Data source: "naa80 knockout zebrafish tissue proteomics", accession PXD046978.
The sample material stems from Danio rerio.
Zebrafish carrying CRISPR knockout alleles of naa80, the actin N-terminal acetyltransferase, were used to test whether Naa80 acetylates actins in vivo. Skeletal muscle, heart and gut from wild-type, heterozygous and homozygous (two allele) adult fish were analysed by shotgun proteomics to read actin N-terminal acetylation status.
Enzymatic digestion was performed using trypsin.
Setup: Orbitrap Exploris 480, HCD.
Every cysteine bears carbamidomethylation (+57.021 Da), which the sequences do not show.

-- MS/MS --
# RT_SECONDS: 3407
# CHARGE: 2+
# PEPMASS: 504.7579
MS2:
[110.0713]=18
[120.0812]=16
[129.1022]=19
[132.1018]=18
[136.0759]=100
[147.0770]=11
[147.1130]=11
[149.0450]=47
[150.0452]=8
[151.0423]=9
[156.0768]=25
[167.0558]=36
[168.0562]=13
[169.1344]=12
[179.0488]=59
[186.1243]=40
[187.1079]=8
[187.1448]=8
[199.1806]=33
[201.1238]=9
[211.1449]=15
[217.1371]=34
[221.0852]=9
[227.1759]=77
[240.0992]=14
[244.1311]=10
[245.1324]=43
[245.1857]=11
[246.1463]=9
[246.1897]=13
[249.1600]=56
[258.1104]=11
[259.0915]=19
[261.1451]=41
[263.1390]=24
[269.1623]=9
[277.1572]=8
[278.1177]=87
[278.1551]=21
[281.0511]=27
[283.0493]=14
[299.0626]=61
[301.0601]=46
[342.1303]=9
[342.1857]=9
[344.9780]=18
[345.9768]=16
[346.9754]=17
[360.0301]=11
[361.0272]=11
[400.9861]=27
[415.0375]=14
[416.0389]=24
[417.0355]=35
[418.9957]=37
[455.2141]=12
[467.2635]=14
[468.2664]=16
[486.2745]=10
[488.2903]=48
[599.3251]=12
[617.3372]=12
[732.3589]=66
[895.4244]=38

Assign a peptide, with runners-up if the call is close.
  LYDEPLMK (high, 99%)

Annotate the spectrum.
136.0759 (immonium Y), 732.3589 (y6), 249.1600 (a2), 488.2903 (y4), 895.4244 (y7), 278.1551 (y2), 129.1022 (y1-H2O), 455.2141 (internal-DEPL), 617.3372 (y5), 599.3251 (y5-H2O), 147.1130 (y1), 342.1303 (internal-DEP), 342.1857 (internal-PLM), 277.1572 (b2)